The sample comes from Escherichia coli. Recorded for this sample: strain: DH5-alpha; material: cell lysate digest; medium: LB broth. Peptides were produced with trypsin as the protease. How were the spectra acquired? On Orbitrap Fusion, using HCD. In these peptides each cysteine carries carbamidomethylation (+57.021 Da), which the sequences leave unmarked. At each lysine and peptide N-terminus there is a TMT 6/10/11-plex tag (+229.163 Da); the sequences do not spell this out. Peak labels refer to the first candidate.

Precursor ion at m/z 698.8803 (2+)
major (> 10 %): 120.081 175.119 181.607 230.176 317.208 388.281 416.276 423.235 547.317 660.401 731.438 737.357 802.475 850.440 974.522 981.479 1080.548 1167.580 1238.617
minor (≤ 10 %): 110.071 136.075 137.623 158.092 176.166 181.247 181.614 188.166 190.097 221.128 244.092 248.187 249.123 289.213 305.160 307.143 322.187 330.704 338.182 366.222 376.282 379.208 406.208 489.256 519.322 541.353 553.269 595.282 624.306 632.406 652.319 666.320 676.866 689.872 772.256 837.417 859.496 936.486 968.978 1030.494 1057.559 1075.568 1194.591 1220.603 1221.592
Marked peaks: imm F (120.081); y1-NH3+ (158.092); y1+ (175.119); int TF-CO (221.128); int AGD (244.092); int TF (249.123); a1+ (289.213); y2-NH3+ (305.160); b1+ (317.208); y2+ (322.187); a2+ (388.281); y3-NH3+ (406.208); b2+ (416.276); y3+ (423.235); a3+ (519.322); b3+ (547.317); y5+ (595.282); b4+ (660.401); y6+ (666.320); prec-H2O++ (689.872); b5+ (731.438); y7+ (737.357); b6+ (802.475); y8+ (850.440); b7+ (859.496); b8+ (974.522); y9+ (981.479); b9-H2O+ (1057.559); b9+ (1075.568); y10+ (1080.548)
Call: SVMLAAGDTFR
Confidence in the match: high, 99%
PTMs: only the fixed ones
Molecular formula: C58[13C]4H102N15[15N]O18S
Explained intensity: 55%
Bonds covered: 10 of 10
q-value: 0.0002
Protein: Signal recognition particle receptor FtsY (ftsY, P10121)
Precursor neutral mass: 1395.746 Da